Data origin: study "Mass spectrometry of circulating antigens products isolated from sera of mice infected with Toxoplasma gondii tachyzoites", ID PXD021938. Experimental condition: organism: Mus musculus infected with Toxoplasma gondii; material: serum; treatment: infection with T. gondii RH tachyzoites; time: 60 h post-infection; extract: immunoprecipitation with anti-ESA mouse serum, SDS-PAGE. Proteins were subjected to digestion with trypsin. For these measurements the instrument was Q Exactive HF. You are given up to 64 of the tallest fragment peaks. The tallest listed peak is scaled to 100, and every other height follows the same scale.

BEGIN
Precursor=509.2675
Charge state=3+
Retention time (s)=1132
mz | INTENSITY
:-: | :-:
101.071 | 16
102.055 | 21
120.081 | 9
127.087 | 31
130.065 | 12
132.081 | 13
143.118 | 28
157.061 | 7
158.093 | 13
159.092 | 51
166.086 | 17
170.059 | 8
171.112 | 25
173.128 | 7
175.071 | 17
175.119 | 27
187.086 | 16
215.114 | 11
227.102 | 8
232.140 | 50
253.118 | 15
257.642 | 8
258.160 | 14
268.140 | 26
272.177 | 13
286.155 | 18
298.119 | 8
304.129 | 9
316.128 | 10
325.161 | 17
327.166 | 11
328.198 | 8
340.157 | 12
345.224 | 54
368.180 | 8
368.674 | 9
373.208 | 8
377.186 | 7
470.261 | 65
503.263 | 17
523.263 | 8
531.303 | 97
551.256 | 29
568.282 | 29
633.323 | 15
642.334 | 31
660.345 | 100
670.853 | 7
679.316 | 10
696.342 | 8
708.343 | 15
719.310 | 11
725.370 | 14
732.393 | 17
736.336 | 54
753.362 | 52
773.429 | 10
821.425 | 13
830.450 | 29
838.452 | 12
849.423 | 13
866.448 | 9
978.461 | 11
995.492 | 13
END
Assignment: [Carbamidomethyl]-QRPEQGLEWIGR, probability 0.45; else QRPE[Carbamidomethyl]QGLEWIGR, probability 0.30
Observed mass: 1524.781 Da
Assigned peaks, taking the likeliest candidate: imm. Q at 101.071 | imm. E at 102.055 | GL-CO internal at 143.118 | a1 at 158.093 | imm. W at 159.092 | GL internal at 171.112 | y1 at 175.119 | y2-NH3 at 215.114 | PE internal at 227.102 | y2 at 232.140 | y4-NH3++ at 257.642 | EW-H2O internal at 298.119 | EW internal at 316.128 | b2-NH3 at 325.161 | y3-NH3 at 328.198 | y3 at 345.224 | b6-H2O++ at 368.180 | b6-NH3++ at 368.674 | b6++ at 377.186 | precursor-H2O+++ at 503.263 | y4 at 531.303 | b4-NH3 at 551.256 | b4 at 568.282 | y5-H2O at 642.334 | y5 at 660.345 | y11++ at 670.853 | b5-NH3 at 679.316 | b5 at 696.342 | a6 at 725.370 | b6-NH3 at 736.336 | b6 at 753.362 | y6 at 773.429 | y7 at 830.450 | a7 at 838.452 | b7-NH3 at 849.423 | b7 at 866.448 | b8-NH3 at 978.461 | b8 at 995.492